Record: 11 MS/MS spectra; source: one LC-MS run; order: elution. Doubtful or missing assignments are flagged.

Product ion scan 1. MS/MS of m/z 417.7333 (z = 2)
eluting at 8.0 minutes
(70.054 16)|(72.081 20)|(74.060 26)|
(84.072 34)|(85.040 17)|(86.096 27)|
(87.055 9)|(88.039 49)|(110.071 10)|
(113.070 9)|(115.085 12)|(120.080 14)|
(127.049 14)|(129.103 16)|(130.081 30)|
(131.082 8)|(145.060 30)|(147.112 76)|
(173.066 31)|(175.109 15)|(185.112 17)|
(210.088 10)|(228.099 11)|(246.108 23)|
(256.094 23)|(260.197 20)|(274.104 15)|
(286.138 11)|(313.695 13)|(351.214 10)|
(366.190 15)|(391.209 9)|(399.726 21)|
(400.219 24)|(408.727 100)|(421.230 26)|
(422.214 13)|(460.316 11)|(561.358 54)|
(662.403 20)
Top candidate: DGTTTVLK, probability 0.90
Formula: C35H63N9O14
Precursor error: +3.1 ppm
Order taken from the database: D1-G2, T5-V6
Fragment matches:
72.081 → imm(V)
74.060 → imm(T)
86.096 → imm(L/I)
88.039 → a1
129.103 → y1-H2O
145.060 → a2
147.112 → y1
246.108 → a3
256.094 → b3-H2O
260.197 → y2
274.104 → b3
351.214 → y7-H2O++
408.727 → parent-H2O++
460.316 → y4
561.358 → y5
662.403 → y6

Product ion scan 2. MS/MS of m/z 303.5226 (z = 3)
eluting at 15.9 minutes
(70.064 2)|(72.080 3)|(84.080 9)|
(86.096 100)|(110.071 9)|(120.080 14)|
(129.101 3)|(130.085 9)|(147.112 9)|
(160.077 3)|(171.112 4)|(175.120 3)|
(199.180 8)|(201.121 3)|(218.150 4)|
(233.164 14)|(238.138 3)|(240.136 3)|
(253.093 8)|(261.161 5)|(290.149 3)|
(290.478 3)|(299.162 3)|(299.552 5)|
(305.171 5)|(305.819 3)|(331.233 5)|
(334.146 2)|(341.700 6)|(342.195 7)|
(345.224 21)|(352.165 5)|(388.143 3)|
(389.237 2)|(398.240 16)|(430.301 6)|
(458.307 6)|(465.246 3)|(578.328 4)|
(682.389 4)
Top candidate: LLDHVLAK, probability 0.99
Formula: C42H73N11O11
Precursor error: -3.4 ppm
Order taken from the database: D3-H4
Fragment matches:
72.080 → imm(V)
84.080 → imm(K-NH3)
86.096 → imm(L/I)
110.071 → imm(H)
129.101 → y1-H2O
130.085 → y1-NH3
147.112 → y1
199.180 → a2
201.121 → y2-NH3
218.150 → y2
240.136 → b4++
253.093 → internal DH
331.233 → y3
341.700 → y6++
389.237 → y7-H2O++
398.240 → y7++
430.301 → y4
465.246 → internal LDHV
578.328 → b5
682.389 → y6

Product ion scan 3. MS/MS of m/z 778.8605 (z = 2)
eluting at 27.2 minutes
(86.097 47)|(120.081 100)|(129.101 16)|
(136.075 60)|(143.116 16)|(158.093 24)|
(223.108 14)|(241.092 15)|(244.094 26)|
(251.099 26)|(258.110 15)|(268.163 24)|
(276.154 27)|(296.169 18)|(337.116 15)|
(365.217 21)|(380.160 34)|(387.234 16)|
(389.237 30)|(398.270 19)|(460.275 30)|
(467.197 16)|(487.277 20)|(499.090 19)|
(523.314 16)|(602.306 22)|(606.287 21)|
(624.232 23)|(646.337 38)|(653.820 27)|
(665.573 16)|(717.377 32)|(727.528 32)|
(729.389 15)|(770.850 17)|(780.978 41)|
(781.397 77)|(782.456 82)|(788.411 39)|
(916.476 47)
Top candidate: YSFNEQAAADAIEK, probability 0.99
Formula: C68H101N17O25
Precursor error: -5.8 ppm
Order taken from the database: Y1-S2, F3-E5, A9-D10, E13-K14
Fragment matches:
86.097 → imm(L/I)
120.081 → imm(F)
129.101 → y1-H2O
136.075 → imm(Y)
223.108 → a2
244.094 → internal NE
251.099 → b2
276.154 → y2
380.160 → b3-H2O
389.237 → y3
460.275 → y4
624.232 → b5-NH3
646.337 → y6
653.820 → y12++
717.377 → y7
788.411 → y8
916.476 → y9

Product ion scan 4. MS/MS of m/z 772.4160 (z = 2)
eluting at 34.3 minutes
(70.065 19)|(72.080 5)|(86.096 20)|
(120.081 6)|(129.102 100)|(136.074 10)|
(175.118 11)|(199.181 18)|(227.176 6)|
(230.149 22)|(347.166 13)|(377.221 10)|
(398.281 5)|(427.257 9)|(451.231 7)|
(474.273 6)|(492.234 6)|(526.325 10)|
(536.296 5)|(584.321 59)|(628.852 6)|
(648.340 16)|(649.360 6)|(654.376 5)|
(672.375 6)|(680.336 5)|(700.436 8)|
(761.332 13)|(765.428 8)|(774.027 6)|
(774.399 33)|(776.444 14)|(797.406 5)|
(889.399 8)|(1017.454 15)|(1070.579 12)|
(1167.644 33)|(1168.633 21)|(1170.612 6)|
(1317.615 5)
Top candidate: FTKPPTGDILAIDR, probability 0.90
Formula: C70H114N18O21
Precursor error: -15.0 ppm
Order taken from the database: F1-K3, P5-T6, G7-D8, A11-D13
Fragment matches:
70.065 → imm(P)
86.096 → imm(L/I)
120.081 → imm(F)
175.118 → y1
377.221 → b3
474.273 → b4
584.321 → y11++
672.375 → b6
700.436 → y6
1070.579 → b10
1167.644 → y11

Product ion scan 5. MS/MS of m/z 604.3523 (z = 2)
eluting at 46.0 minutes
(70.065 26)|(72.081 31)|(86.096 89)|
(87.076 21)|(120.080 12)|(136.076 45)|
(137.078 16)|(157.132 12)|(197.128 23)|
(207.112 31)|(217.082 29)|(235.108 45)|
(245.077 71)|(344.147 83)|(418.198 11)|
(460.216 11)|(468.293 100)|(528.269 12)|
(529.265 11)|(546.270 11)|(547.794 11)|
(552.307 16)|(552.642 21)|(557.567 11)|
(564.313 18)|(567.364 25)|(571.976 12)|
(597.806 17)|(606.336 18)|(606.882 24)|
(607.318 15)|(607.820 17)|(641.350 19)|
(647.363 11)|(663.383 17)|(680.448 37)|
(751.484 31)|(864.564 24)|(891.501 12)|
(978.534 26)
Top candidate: DEVIALVPPVR, probability 0.99
Formula: C55H94N14O16
Precursor error: -5.9 ppm
Order taken from the database: D1-E2, P8-R11
Fragment matches:
70.065 → imm(P)
72.081 → imm(V)
86.096 → imm(L/I)
197.128 → internal VP
217.082 → a2
245.077 → b2
344.147 → b3
468.293 → y4
528.269 → b5
567.364 → y5
641.350 → b6
680.448 → y6
751.484 → y7
864.564 → y8

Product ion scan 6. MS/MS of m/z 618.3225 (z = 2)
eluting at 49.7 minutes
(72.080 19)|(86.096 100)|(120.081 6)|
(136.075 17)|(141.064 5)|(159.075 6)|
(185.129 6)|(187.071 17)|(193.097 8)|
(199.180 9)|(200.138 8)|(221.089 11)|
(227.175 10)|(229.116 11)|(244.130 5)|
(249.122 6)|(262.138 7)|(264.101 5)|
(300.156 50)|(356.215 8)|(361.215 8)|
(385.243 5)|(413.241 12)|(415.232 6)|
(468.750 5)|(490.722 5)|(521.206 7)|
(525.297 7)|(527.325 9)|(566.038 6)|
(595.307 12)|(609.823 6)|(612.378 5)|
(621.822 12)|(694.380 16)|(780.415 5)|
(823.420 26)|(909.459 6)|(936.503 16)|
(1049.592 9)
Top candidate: GELLEVFSVDK, probability 0.99
Formula: C56H90N12O19
Precursor error: -11.4 ppm
Order taken from the database: G1-E2, F7-S8, D10-K11
Fragment matches:
72.080 → imm(V)
86.096 → imm(L/I)
120.081 → imm(F)
159.075 → a2
187.071 → b2
199.180 → internal LL-CO
227.175 → internal LL
229.116 → internal EV
244.130 → y2-H2O
262.138 → y2
300.156 → b3
356.215 → internal ELL
361.215 → y3
385.243 → a4
413.241 → b4
468.750 → y8++
525.297 → y9++
595.307 → y5
609.823 → parent-NH3++
694.380 → y6
823.420 → y7
936.503 → y8
1049.592 → y9

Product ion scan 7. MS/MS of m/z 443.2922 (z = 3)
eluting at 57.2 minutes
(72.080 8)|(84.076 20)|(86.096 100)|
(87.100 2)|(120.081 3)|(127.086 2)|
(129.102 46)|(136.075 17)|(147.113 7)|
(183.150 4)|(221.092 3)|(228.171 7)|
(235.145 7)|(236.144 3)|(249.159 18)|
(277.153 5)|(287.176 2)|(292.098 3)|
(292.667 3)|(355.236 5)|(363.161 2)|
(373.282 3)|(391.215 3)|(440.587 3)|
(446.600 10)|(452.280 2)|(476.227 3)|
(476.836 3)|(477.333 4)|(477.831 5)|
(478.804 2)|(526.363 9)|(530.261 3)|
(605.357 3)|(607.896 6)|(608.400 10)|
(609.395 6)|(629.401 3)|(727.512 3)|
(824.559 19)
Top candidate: IYVKPLLQLIK, probability 0.99
Formula: C66H114N14O14
Precursor error: -6.9 ppm
Order taken from the database: L6-Q8
Fragment matches:
72.080 → imm(V)
86.096 → imm(L/I)
87.100 → imm(L/I) M+1
129.102 → y1-H2O
136.075 → imm(Y)
147.113 → y1
228.171 → internal VK
249.159 → a2
277.153 → b2
355.236 → internal LLQ
373.282 → y3
476.836 → y8++
526.363 → y9++
607.896 → y10++
727.512 → y6
824.559 → y7

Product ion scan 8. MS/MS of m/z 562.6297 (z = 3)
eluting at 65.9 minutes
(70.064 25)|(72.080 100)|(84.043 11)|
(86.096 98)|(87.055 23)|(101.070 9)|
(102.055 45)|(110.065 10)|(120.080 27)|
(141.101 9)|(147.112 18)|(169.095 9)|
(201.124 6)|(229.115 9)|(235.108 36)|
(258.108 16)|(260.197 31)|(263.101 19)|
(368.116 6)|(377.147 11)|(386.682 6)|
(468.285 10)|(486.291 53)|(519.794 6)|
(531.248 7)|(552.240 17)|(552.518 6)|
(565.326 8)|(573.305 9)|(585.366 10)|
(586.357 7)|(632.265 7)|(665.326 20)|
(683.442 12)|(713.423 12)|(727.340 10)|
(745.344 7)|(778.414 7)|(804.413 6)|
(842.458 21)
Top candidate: DFNPASLVEQVPELK, probability 0.99
Formula: C76H120N18O25
Precursor error: +0.0 ppm
Order taken from the database: D1-F2, P4-S6, P12-E13
Fragment matches:
70.064 → imm(P)
72.080 → imm(V)
84.043 → imm(E-H2O)
86.096 → imm(L/I)
87.055 → imm(N)
101.070 → imm(Q)
102.055 → imm(E)
120.080 → imm(F)
141.101 → internal PA-CO
147.112 → y1
169.095 → internal PA
201.124 → internal SL
229.115 → internal VE
235.108 → a2
258.108 → internal EQ
260.197 → y2
263.101 → b2
377.147 → b3
468.285 → y4-H2O
486.291 → y4
585.366 → y5
632.265 → b6
713.423 → y6
727.340 → b7-H2O
745.344 → b7
842.458 → y7

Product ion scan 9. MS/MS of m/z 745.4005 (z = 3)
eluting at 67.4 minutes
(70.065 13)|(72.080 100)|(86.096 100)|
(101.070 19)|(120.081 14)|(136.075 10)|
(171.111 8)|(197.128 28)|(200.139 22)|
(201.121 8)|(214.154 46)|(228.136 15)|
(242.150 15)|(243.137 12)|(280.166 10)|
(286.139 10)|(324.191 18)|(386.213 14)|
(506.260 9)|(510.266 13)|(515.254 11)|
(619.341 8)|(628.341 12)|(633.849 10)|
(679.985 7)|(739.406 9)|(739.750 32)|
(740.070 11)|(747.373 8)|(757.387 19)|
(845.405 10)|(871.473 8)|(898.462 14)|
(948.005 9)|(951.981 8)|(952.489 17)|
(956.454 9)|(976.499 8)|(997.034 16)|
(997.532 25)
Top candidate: QIVADLDAQGLLVSIDDHALK, probability 0.60; or other, probability 0.40
Fragment matches:
72.080 → imm(V)
86.096 → imm(L/I)
101.070 → a1
171.111 → internal VA
214.154 → a2
242.150 → b2
286.139 → internal VAD
324.191 → b3-NH3
739.406 → parent-H2O+++
898.462 → y8
952.489 → b18++
997.034 → y19++
997.532 → y9

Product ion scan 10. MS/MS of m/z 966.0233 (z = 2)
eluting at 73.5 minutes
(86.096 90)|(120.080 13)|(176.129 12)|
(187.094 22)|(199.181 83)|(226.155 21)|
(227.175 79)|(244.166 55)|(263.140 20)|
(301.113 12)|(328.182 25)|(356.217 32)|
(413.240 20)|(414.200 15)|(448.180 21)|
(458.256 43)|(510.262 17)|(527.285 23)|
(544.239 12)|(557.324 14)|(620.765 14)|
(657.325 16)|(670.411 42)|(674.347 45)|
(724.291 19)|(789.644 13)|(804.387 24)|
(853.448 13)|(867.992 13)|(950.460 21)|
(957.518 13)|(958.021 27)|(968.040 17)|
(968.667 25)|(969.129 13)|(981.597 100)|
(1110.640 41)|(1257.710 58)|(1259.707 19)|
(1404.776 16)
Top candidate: LIEGNFFEPTILVDVPK, probability 0.60; or IIEGNFFEPTILVDVPK, probability 0.35
Leucine and isoleucine cannot be told apart here.
Fragment matches, assuming the first:
86.096 → imm(L/I)
120.080 → imm(F)
199.181 → a2
226.155 → y2-H2O
227.175 → b2
244.166 → y2
301.113 → internal EGN
356.217 → b3
413.240 → b4
414.200 → internal IEGN
448.180 → internal EGNF
458.256 → y4
527.285 → b5
557.324 → y5
657.325 → b6-NH3
670.411 → y6
674.347 → b6
804.387 → b7-NH3
950.460 → b8
957.518 → parent-NH3++
958.021 → parent-NH3++ M+1
981.597 → y9
1110.640 → y10
1257.710 → y11
1404.776 → y12

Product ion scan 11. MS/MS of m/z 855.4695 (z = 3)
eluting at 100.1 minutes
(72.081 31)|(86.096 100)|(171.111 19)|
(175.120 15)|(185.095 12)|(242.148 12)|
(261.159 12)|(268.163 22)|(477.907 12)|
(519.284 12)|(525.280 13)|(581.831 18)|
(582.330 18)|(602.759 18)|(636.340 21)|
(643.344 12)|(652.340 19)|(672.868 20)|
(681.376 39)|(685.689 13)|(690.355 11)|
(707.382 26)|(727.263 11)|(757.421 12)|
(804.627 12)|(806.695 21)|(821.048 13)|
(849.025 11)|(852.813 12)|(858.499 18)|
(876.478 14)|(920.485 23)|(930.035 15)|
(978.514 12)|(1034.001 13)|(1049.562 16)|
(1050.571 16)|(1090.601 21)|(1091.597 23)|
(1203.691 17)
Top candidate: QPVAVDTPAGLLQALGLNVAGQLYR, probability 0.90
Formula: C115H190N32O34
Precursor error: -10.0 ppm
Order taken from the database: Q1-L11, L12-A14, G16-L17, N18-V19, G21-Y24
Fragment matches:
72.081 → imm(V)
86.096 → imm(L/I)
175.120 → y1
242.148 → internal AGL
268.163 → internal PVA
636.340 → y5
690.355 → y6-NH3
707.382 → y6
920.485 → y8
1049.562 → b11
1050.571 → b11 M+1
1090.601 → y10
1091.597 → y10 M+1
1203.691 → y11

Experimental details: Species: Pseudomonas taiwanensis. Sample conditions: strain: VLB120; material: cells. Digestion enzyme: trypsin. The data come from 6550 iFunnel Q-TOF LC/MS.